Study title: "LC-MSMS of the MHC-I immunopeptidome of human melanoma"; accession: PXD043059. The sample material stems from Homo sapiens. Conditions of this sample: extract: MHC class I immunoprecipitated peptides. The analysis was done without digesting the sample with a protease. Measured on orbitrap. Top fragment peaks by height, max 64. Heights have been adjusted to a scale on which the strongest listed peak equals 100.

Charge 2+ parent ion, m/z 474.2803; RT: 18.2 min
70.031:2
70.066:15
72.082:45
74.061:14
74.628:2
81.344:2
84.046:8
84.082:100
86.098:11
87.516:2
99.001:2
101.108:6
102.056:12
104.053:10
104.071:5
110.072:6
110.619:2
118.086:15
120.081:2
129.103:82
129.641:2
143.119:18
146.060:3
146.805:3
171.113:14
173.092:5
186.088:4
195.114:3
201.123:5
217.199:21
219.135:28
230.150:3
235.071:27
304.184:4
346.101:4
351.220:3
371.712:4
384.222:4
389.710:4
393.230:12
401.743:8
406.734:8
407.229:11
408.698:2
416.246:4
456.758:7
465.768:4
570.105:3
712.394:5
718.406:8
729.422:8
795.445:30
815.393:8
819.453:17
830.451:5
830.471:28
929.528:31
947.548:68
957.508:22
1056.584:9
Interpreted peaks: y1 at 118.086; y2 at 219.135; y7 at 718.406; y8 at 819.453; b2 at 230.150; b7 at 729.422; b8 at 830.471; y2-H2O at 201.123; b7-NH3 at 712.394; b8-H2O++ at 406.734; b8-NH3++ at 407.229; a1 at 101.108; parent-NH3++ at 465.768; parent at 947.548; V immonium at 72.082; T immonium at 74.061; K-NH3 immonium at 84.082
Shortlist:
1) KTSKVNATV, probability 95%
Modifications: none | Monoisotopic mass: 946.5447 Da | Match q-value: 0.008 | Measured neutral mass: 946.546 Da | Residues whose order the peaks leave open: S3-A7